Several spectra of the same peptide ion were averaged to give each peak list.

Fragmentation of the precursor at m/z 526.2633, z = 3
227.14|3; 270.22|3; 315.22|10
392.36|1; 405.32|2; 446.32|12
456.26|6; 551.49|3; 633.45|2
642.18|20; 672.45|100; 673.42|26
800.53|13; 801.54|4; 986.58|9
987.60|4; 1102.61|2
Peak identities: 446.32 -> y4, 672.45 -> y6, 800.53 -> y7, 986.58 -> y8, 551.49 -> y9 2+, 405.32 -> b3, 642.18 -> y11-H2O 2+, 673.42 -> y6 isotope, 801.54 -> y7 isotope, 987.60 -> y8 isotope
Proposed peptides:
#1 LYQADWKPEAAER: 99%
Modifications: none
Chemical formula: C71H105N19O22
Theoretical neutral mass: 1575.7682 Da
Explained intensity: 88%
Bonds covered: 6 of 12
Order not shown by the fragments: L1-Q3, P8-E9, A10-R13

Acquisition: The origin of the sample is Zea mays. These are HCD spectra. The fragment scans are low resolution (about ±0.5 m/z).